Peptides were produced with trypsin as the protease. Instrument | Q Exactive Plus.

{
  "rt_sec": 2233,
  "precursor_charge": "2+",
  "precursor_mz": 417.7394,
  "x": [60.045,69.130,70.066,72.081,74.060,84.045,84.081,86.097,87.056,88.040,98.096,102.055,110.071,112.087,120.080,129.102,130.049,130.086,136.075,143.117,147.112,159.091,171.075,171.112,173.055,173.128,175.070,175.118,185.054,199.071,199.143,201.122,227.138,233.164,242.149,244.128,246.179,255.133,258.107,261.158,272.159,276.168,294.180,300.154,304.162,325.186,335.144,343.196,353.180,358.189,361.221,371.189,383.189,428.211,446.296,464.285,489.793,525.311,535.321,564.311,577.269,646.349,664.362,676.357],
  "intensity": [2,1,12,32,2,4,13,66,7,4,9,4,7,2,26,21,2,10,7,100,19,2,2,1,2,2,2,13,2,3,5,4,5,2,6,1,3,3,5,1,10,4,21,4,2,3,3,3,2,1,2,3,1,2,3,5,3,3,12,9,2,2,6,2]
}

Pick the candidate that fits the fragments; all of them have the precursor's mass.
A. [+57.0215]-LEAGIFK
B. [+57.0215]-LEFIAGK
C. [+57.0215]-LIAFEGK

Which one? A, [+57.0215]-LEAGIFK.

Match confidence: 90%
Annotated peaks:
143.117 → a1
86.097 → imm(L/I)
120.080 → imm(F)
294.180 → y2
129.102 → y1-H2O
147.112 → y1
84.081 → imm(K-NH3)
535.321 → y5
272.159 → a2
130.086 → y1-NH3
242.149 → int. AGI
664.362 → y6
464.285 → y4
258.107 → int. EAG
300.154 → b2
276.168 → y2-H2O
102.055 → imm(E)
84.045 → imm(E-H2O)
371.189 → b3
343.196 → a3
646.349 → y6-H2O
428.211 → b4
233.164 → int. IF-CO
353.180 → b3-H2O
261.158 → int. IF
171.112 → b1